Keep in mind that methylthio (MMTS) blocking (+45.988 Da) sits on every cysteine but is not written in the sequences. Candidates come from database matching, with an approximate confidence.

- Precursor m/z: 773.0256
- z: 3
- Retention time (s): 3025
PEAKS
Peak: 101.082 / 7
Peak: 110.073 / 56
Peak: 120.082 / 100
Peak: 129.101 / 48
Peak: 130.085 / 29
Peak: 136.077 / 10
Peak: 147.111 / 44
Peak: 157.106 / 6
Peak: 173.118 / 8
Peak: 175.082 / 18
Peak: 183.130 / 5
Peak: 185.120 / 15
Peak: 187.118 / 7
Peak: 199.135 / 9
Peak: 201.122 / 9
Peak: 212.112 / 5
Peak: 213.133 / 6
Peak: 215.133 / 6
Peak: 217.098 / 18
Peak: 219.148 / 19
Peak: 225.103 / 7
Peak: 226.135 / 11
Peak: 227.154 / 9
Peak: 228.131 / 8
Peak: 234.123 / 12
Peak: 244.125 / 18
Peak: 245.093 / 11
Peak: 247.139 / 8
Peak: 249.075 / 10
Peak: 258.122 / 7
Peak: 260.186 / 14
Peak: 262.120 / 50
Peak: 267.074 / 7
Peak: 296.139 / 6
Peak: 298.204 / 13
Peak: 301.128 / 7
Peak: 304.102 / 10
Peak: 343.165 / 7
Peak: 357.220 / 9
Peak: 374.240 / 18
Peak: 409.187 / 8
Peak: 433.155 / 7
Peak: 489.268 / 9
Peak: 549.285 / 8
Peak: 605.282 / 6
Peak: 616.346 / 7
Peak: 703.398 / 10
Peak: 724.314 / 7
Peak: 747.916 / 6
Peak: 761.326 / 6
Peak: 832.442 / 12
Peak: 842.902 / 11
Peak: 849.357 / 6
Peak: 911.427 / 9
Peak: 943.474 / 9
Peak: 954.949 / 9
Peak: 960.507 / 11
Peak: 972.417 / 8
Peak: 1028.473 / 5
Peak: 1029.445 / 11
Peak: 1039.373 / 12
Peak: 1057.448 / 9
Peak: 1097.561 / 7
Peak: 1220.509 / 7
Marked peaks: {"147.111": "y1", "374.240": "y3", "489.268": "y4", "703.398": "y6", "832.442": "y7", "960.507": "y8", "1097.561": "y9", "549.285": "y9++", "842.902": "y14++", "911.427": "y15++", "954.949": "y16++", "1028.473": "y17++", "262.120": "b2", "409.187": "b3", "1057.448": "b9", "1220.509": "b10", "972.417": "b16++", "1029.445": "b17++", "129.101": "y1-H2O", "130.085": "y1-NH3", "357.220": "y3-NH3", "943.474": "y8-NH3", "245.093": "b2-NH3", "849.357": "b14-H2O++", "234.123": "a2", "301.128": "internal YH", "110.073": "immonium H", "120.082": "immonium F", "136.077": "immonium Y"}
Ranking: {"FNFSHGTHEYHQETLDNLK": "confident"}
Modified residues: none
Elemental formula: C103H145N29O33
Calculated monoisotopic mass: 2316.0560 Da
Precursor error: -0.4 ppm
Intensity explained: 63%
Bond coverage: 13 of 18
Measured neutral mass: 2316.055 Da

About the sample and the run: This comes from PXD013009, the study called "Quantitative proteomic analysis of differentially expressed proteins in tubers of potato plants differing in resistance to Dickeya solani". This sample is of Solanum tuberosum origin. Digestion: trypsin. Mass spectrometer used: Q Exactive.